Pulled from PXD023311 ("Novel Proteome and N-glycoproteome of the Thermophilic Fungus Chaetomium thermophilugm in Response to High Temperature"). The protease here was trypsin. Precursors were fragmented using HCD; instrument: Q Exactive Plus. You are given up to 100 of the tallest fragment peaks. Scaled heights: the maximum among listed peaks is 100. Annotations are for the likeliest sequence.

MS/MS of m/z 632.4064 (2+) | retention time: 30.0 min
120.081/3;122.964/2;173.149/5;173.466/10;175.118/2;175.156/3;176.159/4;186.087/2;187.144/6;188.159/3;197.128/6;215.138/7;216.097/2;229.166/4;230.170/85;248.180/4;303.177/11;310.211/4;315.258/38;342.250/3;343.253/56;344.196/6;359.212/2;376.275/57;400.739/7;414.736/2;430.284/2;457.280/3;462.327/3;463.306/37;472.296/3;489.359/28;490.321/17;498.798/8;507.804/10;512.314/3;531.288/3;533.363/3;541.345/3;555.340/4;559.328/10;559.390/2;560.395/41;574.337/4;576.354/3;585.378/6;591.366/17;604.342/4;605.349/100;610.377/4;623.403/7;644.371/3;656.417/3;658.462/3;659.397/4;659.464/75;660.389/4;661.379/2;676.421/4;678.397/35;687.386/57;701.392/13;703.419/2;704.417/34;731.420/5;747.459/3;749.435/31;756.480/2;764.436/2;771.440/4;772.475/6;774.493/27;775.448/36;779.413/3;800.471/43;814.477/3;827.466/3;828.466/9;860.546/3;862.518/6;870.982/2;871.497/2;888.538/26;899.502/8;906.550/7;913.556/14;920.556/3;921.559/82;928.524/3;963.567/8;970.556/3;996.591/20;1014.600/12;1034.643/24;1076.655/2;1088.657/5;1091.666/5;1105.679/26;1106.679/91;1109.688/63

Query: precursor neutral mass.
M = (m/z − 1.00728) × 2 = 1262.798 Da.

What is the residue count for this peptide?
Its length is 7 residues.

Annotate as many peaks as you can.
605.349 = b3, 230.170 = cleaved tag, 921.559 = y6, 659.464 = y4, 376.275 = y1, 343.253 = b1, 560.395 = y3, 315.258 = a1, 775.448 = b5, 704.417 = b4, 489.359 = y2, 774.493 = y5, 888.538 = b6, 490.321 = b2, 623.403 = precursor-H2O++, 676.421 = a4, 860.546 = a6, 120.081 = Imm-F, 462.327 = a2, 747.459 = a5, 756.480 = y5-H2O

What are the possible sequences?
(tmt)-IFDVALK(tmt)
ID confidence: 0.99